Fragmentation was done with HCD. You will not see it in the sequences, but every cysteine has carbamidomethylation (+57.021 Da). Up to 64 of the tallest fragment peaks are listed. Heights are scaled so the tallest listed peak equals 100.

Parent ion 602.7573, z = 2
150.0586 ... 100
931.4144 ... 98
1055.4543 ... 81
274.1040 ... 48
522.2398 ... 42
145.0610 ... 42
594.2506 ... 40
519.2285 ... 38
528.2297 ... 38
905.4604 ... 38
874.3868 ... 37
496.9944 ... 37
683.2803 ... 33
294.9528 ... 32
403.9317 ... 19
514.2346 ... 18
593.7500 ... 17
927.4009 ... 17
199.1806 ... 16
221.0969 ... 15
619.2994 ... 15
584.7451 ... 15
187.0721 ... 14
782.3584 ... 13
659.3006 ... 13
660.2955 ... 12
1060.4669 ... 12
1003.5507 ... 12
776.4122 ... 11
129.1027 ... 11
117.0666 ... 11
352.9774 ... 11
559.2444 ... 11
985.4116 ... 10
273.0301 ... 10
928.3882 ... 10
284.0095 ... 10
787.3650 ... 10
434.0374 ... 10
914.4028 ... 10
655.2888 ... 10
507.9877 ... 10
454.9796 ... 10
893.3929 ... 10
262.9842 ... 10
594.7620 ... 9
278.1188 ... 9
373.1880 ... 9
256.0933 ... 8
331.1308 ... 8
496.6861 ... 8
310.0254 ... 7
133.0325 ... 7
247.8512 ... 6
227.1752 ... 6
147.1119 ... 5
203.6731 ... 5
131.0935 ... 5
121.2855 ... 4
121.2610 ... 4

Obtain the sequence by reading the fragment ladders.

The precursor sits at m/z 602.7573 with charge 2+, so the neutral mass is 1203.500 Da.

y ladder, starting at 19.018 for water plus a proton, read from the C-terminus:
y1 150.0586: +131.0408 = M
y2 221.0969: +71.0383 = A
y3 278.1188: +57.0219 = G
y5 522.2398: +244.1210 = a gap consistent with F + P, or L/I + M
y6 659.3006: +137.0608 = H
y7 787.3650: +128.0644 = Q
y8 874.3868: +87.0218 = S
y9 931.4144: +57.0276 = G
y10 1060.4669: +129.0525 = E
Remainder from the last y ion to MH+: 144.04 = a gap consistent with G + S

From the N-terminus, the b series, with one proton (1.007) as its origin:
b2 145.0610: +144.0537 = a gap consistent with G + S
b3 274.1040: +129.0430 = E
b4 331.1308: +57.0268 = G
b? 683.2803: +352.1495 = a gap, not read here
b? 927.4009: +244.1206 = a gap consistent with F + P, or L/I + M
b? 1055.4543: +128.0534 = a gap consistent with Q, or A + G
Beyond the last b ion, up to the whole peptide (MH+, less water): 131.04 = M

From these steps alone: <144.0537>EGSQH<244.1206>GAM.

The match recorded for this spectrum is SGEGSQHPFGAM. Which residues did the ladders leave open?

144.0537: SG, 144.053 by calculation
244.1206: PF, 244.121 by calculation
The whole peptide comes to 1203.498 Da, against 1203.500 measured.

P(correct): 99%
Peak assignments: 150.0586 = y1, 931.4144 = y9, 1055.4543 = b11, 274.1040 = b3, 522.2398 = y5, 145.0610 = b2, 594.2506 = precursor-NH3^2, 519.2285 = b11-H2O^2, 528.2297 = b11^2, 874.3868 = y8, 683.2803 = b7, 593.7500 = precursor-H2O^2, 927.4009 = b9, 221.0969 = y2, 187.0721 = int GE, 659.3006 = y6, 1060.4669 = y10, 117.0666 = a2, 559.2444 = y11^2, 787.3650 = y7, 914.4028 = y9-NH3, 278.1188 = y3, 373.1880 = int PFGA, 256.0933 = b3-H2O, 331.1308 = b4